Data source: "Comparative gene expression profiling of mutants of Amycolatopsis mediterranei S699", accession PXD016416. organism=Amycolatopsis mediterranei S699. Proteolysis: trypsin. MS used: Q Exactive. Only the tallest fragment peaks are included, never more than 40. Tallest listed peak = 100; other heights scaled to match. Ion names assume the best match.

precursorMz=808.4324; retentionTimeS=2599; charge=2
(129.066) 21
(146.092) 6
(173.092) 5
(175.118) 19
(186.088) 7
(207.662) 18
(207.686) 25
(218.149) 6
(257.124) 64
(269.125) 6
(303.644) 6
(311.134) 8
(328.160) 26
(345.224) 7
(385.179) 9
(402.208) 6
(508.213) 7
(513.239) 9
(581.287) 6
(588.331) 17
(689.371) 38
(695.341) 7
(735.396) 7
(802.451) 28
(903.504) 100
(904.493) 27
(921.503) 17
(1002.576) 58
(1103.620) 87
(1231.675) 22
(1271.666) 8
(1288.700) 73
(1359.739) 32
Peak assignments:
- 129.07: b2
- 175.12: y1
- 186.09: int(GQ)
- 257.12: b3
- 311.13: b4-17
- 328.16: b4
- 345.22: y3
- 385.18: b5
- 513.24: b6
- 689.37: y6
- 695.34: b8-18
- 735.40: y14-18^2+
- 802.45: y7
- 903.50: y8
- 1002.58: y9
- 1103.62: y10
- 1231.68: y11
- 1271.67: y12-17
- 1288.70: y12
- 1359.74: y13
Match: AGQAGQTVTLTGWVAR (0.99)
Calculated mass: 1614.8478 Da
Precursor mass error: +1.5 ppm
Bonds covered: 11 of 15
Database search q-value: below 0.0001
Taxon: Amycolatopsis mediterranei
Neutral mass: 1614.850 Da